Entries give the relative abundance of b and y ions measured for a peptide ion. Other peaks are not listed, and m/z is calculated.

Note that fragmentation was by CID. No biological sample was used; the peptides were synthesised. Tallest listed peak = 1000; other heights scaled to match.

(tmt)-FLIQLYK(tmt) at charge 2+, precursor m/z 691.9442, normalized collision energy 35
376.2757/470 (y1),
377.2386/740 (b1),
490.3227/980 (b2),
539.3391/890 (y2),
603.4067/1000 (b3),
652.4232/650 (y3),
731.4653/700 (b4),
780.4817/1000 (y4),
844.5494/650 (b5),
893.5658/870 (y5),
1006.6498/690 (y6),
1007.6127/470 (b6)

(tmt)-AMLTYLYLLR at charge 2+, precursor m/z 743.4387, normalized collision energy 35
288.2030/30 (y2),
301.2073/350 (b1),
401.2871/40 (y3),
432.2478/440 (b2),
545.3318/320 (b3),
564.3504/130 (y4),
646.3796/300 (b4),
677.4344/140 (y5),
809.4429/640 (b5),
840.4978/270 (y6),
922.5269/1000 (b6),
941.5455/610 (y7),
1054.6295/450 (y8),
1085.5902/680 (b7),
1185.6700/570 (y9),
1198.6743/420 (b8),
1311.7584/160 (b9)

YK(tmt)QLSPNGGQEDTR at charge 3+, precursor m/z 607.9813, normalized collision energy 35
175.1190/20 (y1),
276.1666/210 (y2),
324.6510/110 (y5²⁺),
381.7392/130 (b4²⁺),
391.1936/30 (y3),
425.2552/410 (b5²⁺),
438.6939/20 (y8²⁺),
473.7816/50 (b6²⁺),
487.2203/1000 (y9²⁺),
520.2361/70 (y4),
521.3285/230 (b2),
530.7363/320 (y10²⁺),
559.3138/50 (b8²⁺),
587.2784/320 (y11²⁺),
587.8245/140 (b9²⁺),
648.2947/30 (y5),
649.3871/170 (b3),
651.3077/40 (y12²⁺),
705.3162/60 (y6),
716.3751/20 (b11²⁺),
762.3376/440 (y7),
773.8886/180 (b12²⁺),
824.4124/180 (b13²⁺),
849.5032/460 (b5),
876.3806/60 (y8),
973.4333/600 (y9),
1060.5989/290 (b7)

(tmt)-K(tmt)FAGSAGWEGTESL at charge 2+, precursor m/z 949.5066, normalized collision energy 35
539.3265/130 (b7²⁺),
587.4281/100 (b1),
632.3661/160 (b8²⁺),
635.2883/20 (y6),
696.8875/710 (b9²⁺),
725.3982/250 (b10²⁺),
734.4965/70 (b2),
775.9220/350 (b11²⁺),
805.5336/110 (b3),
821.3676/20 (y7),
840.4433/1000 (b12²⁺),
862.5551/70 (b4),
878.3890/20 (y8),
883.9594/570 (b13²⁺),
1020.6243/140 (b6),
1077.6458/110 (b7),
1093.4796/20 (y11),
1164.5167/10 (y12),
1263.7250/150 (b8),
1311.5852/20 (y13),
1392.7676/120 (b9),
1449.7891/30 (b10),
1550.8368/20 (b11)

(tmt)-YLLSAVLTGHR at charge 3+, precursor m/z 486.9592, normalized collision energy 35
156.5926/10 (y2²⁺),
175.1190/110 (y1),
185.1033/30 (y3²⁺),
235.6271/60 (y4²⁺),
292.1692/180 (y5²⁺),
312.1779/200 (y2),
341.7034/110 (y6²⁺),
369.1993/490 (y3),
377.2219/80 (y7²⁺),
393.2336/40 (b1),
420.7379/120 (y8²⁺),
470.2470/1000 (y4),
477.2800/70 (y9²⁺),
506.3176/80 (b2),
583.3311/740 (y5),
619.4017/150 (b3),
642.8793/180 (b10²⁺),
682.3995/140 (y6),
706.4337/140 (b4),
753.4366/30 (y7),
777.4708/640 (b5),
840.4686/20 (y8),
876.5392/380 (b6),
989.6233/20 (b7),
1147.6924/20 (b9)

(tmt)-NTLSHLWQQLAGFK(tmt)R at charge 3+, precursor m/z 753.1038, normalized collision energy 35
344.2131/167 (b1),
391.7216/417 (b5²⁺),
445.2608/250 (b2),
448.2636/333 (b6²⁺),
460.7976/167 (y6²⁺),
524.8269/83 (y7²⁺),
532.3768/83 (y2),
541.3032/250 (b7²⁺),
558.3448/333 (b3),
588.8561/250 (y8²⁺),
605.3325/667 (b8²⁺),
645.3769/417 (b4),
669.3618/583 (b9²⁺),
679.4453/750 (y3),
681.8958/583 (y9²⁺),
725.9039/583 (b10²⁺),
736.4667/333 (y4),
738.4379/1000 (y10²⁺),
782.4358/500 (b5),
806.9673/333 (y11²⁺),
807.5038/583 (y5),
850.4833/667 (y12²⁺),
895.5199/417 (b6),
907.0253/417 (y13²⁺),
920.5879/250 (y6),
957.5492/583 (y14²⁺),
1042.0963/833 (b14²⁺),
1048.6465/333 (y7),
1081.5992/167 (b7),
1176.7051/167 (y8),
1362.7844/167 (y9)

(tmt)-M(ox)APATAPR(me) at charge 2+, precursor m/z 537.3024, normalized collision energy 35
189.1346/140 (y1),
229.6397/40 (y4²⁺),
286.1874/90 (y2),
349.2032/20 (y7²⁺),
357.2245/60 (y3),
377.2056/100 (b1),
448.2427/180 (b2),
458.2722/50 (y4),
529.3093/1000 (y5),
545.2955/40 (b3),
616.3326/100 (b4),
626.3621/200 (y6),
697.3992/100 (y7),
717.3802/40 (b5),
788.4174/330 (b6),
885.4702/150 (b7)